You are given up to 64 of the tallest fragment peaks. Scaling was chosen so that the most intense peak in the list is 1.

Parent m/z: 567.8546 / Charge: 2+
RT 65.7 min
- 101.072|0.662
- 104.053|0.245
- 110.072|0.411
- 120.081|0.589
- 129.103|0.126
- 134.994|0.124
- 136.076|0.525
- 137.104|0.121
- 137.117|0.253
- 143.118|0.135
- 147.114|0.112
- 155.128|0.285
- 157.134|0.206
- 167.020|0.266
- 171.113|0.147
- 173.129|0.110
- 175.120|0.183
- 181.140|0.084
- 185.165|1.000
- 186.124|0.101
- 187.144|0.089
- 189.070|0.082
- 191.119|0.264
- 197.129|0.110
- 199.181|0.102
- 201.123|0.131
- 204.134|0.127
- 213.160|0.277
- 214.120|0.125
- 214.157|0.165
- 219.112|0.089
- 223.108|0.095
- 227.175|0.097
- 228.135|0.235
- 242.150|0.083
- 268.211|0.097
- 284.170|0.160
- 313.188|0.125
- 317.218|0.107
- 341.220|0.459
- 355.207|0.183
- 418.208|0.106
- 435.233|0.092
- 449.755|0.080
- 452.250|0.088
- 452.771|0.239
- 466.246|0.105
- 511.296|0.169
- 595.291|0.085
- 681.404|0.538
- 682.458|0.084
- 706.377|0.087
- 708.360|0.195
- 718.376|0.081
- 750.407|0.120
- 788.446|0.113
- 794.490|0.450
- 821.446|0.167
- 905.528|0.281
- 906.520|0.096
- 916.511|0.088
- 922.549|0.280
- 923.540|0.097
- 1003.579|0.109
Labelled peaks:
- imm. Q, 101.072
- y1-H2O, 137.117
- y1, 155.128
- a2, 185.165
- b2, 213.160
- int. GGV, 214.120
- int. LGG, 228.135
- y2, 284.170
- b3, 341.220
- y3, 355.207
- y9-H2O²⁺, 452.771
- y5, 511.296
- y7, 681.404
- y8, 794.490
- y9-NH3, 905.528
- y9, 922.549
Matches: {"LVQLLGGVAEK(+8.01)": "firm"}
Elemental formula: C45[13C]6H91N11[15N]2O15 | Bond coverage: 7 of 10 | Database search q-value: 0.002 | Taxon: Homo sapiens | Order not shown by the fragments: L1-V2, L5-G6, G7-V8

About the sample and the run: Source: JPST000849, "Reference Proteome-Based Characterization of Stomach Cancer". This sample is of Homo sapiens origin. Quantitative proteomic characterization of stomach (gastric) cancer cell lines using a SILAC-labelled reference proteome as an internal standard. Several gastric cancer cell lines (SNU-1, SNU-5, SNU-16, MKN-45, MKN-74) were analysed with replicates and peptide fractionation. Conditions of this sample: strain: SNU-16; material: cells; health: stomach cancer; fraction: fraction 6. Enzyme used for proteolysis: trypsin. Which instrument and fragmentation? Q Exactive and HCD.